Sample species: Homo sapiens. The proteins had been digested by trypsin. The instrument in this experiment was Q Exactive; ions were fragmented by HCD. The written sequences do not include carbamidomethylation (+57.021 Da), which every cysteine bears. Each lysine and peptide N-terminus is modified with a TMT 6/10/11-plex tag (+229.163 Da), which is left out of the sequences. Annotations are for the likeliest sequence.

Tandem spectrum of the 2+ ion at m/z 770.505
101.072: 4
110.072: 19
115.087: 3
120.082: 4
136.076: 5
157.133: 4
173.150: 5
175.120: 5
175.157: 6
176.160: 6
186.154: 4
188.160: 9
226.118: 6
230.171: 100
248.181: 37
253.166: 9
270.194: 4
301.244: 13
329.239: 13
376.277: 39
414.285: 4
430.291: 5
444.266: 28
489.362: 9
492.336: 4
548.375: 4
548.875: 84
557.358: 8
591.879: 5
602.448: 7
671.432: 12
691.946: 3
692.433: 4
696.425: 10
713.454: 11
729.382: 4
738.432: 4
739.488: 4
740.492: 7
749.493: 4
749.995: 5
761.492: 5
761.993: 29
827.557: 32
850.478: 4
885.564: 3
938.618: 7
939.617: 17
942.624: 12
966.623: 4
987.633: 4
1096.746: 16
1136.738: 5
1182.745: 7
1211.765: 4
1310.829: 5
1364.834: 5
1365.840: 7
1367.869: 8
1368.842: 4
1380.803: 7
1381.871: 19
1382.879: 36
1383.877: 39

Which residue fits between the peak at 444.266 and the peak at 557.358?
It works out to 113.092, which fits leucine or isoleucine (L/I) (residue mass 113.084).

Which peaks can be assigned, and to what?
- 376.277: y1+ +K
- 489.362: y2+ +L
- 602.448: y3+ +L
- 827.557: y5+ +PQ
- 414.285: y5++
- 492.336: y6++ +R
- 1096.746: y7+ +I
- 548.875: y7++
- 1211.765: y8+ +D
- 329.239: b1+ +V
- 444.266: b2+ +D
- 557.358: b3+ +I
- 713.454: b4+ +R
- 966.623: y6-NH3+
- 696.425: b4-NH3+
- 301.244: a1+
- 761.492: precursor-H2O++
- 761.993: precursor-NH3++
- 226.118: int. PQ
- 270.194: int. IR
- 101.072: Q immonium
- 230.171: tag ion

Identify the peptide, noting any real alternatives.
  VDIRPQLLK, high

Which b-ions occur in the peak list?
b1, b2, b3 and b4.

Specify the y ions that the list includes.
y1, y2, y3, y5, y6, y7 and y8.

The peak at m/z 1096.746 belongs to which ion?
You are looking at y7+ at m/z 1096.746, which corresponds to the last 7 residues (IRPQLLK), charge 1+.